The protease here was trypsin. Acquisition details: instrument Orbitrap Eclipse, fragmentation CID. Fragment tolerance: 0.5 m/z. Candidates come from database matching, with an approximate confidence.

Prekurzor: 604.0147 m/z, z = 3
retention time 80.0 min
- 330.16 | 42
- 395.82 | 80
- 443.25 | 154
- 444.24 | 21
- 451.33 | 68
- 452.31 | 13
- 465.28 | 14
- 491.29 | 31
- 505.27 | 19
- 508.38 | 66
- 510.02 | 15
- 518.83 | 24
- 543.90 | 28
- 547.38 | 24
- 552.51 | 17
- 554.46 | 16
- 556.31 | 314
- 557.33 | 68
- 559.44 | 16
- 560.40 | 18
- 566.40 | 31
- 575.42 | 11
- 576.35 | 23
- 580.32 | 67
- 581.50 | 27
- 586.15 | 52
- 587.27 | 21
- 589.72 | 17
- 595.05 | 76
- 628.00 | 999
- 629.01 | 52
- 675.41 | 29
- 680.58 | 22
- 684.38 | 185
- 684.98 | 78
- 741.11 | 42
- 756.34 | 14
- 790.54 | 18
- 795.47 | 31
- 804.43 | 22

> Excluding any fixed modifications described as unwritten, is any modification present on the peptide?
Yes. Reportable: acetylation on the N-terminus and a TMTpro tag on K14.

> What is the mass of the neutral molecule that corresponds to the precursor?
By the relation M = (m/z − 1.00728) × 3, M is 1809.022 Da.

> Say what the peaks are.
628.00	y(9)^2
556.31	b(5)
684.38	y(10)^2
443.25	b(4)
395.82	y(4)^2
557.33	b(5) iso1
451.33	y(1)
580.32	y(2)
741.11	y(11)^2
330.16	b(3)
795.47	b(8)
543.90	y(7)^2
581.50	y(2) iso1
444.24	b(4) iso1
452.31	y(1) iso1

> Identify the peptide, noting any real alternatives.
(ac)-TDALLPAAPQPLEK(tmtpro) (confidence 99%)

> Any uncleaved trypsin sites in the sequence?
Missed cleavages: none.

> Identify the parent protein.
Rhophilin-2 (RHPN2, Q8IUC4), residues 2 to 15.

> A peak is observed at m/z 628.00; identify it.
m/z 628.00 is y(9)^2: the last 9 residues (PAAPQPLEK), charge 2+.